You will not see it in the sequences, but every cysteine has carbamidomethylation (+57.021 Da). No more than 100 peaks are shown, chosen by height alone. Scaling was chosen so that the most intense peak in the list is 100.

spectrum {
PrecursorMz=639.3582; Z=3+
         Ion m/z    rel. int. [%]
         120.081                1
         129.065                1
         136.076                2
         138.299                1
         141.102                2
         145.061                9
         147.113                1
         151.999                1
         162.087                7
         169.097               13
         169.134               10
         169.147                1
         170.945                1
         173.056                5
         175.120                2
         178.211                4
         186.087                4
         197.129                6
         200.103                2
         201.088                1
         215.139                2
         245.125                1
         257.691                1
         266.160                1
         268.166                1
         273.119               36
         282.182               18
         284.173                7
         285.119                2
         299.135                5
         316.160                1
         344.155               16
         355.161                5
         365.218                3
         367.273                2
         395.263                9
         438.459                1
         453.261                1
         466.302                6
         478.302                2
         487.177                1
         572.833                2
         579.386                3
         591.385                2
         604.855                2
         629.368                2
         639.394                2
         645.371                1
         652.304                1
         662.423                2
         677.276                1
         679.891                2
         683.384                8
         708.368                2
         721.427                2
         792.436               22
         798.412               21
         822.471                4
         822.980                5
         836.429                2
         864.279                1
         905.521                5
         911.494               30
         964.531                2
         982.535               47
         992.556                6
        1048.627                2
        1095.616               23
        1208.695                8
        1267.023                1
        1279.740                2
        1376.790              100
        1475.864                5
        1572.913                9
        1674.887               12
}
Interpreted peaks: 141.10 (internal-AP-CO), 145.06 (b2), 147.11 (y1), 169.10 (internal-AP), 169.13 (internal-PV-CO), 186.09 (internal-GQ), 197.13 (internal-PV), 200.10 (internal-QA), 245.13 (a3), 266.16 (y2-H2O), 268.17 (internal-APV), 273.12 (b3), 282.18 (internal-PAL), 284.17 (y2), 316.16 (a4), 344.16 (b4), 365.22 (internal-APVP), 395.26 (internal-PALL), 466.30 (internal-PALLA), 478.30 (internal-PVPAL), 579.39 (internal-PALLAL), 591.39 (internal-PVPALL), 604.86 (y11++), 679.89 (y13-H2O++), 683.38 (y6), 708.37 (b8), 798.41 (y7), 822.47 (y16++), 822.98 (y16++ isotope), 911.49 (y8), 964.53 (y9-H2O), 982.54 (y9), 1095.62 (y10), 1208.70 (y11), 1279.74 (y12), 1376.79 (y13), 1475.86 (y14), 1572.91 (y15)
Matches:
1) SGQAPVPALLALDTNALHK - near certain, 99%
Mods: none; Elemental formula: C85H142N24O26; Explained intensity: 79%; Cleavages seen: 14 of 18; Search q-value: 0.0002; Protein match: Protein SMG5 (LOC113503368, A0A7E5WL39); Protein positions: 801-819

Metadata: The study's record names Spodoptera frugiperda and Trichoplusia ni. Experimental condition: strain: High Five; material: cells; extract: tryptic peptides, high pH reversed-phase prefractionated; method: MaxQuant Andromeda peak list, HCD FTMS. Digestion: trypsin. Charge deconvolution was applied to those fragments whose charge was readable.